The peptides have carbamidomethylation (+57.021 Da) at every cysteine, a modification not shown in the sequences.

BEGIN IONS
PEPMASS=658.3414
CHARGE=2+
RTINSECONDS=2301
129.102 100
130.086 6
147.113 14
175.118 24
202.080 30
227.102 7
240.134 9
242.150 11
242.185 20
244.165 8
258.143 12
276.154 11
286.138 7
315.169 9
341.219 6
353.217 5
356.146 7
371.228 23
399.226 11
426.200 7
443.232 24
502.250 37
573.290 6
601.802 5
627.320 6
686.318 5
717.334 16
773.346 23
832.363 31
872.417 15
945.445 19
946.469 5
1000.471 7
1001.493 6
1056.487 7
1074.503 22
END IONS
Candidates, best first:
  LKELN[+0.9840]GSAPEEK [98%]
Chemical formula: C56H94N14O22
Matched intensity: 63%
Cleavages seen: 9 of 11
Precursor neutral mass: 1314.668 Da
What each peak is: 129.10 = y1-H2O | 130.09 = y1-NH3 | 147.11 = y1 | 227.10 = internal-PE | 242.19 = b2 | 258.14 = y2-H2O | 276.15 = y2 | 286.14 = internal-LN[+0.9840]G | 353.22 = b3-H2O | 356.15 = internal-PEE | 371.23 = b3 | 502.25 = y4 | 573.29 = y5 | 601.80 = y11(2+) | 717.33 = y7 | 832.36 = y8 | 945.45 = y9 | 1056.49 = y10-H2O | 1074.50 = y10

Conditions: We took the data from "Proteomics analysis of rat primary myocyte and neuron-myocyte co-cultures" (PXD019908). The origin of the sample is Rattus norvegicus. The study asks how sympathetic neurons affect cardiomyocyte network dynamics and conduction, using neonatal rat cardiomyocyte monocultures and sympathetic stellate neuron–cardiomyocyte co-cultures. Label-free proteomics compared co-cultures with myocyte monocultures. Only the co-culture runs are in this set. For digestion, trypsin was used. The instrument used was Q Exactive.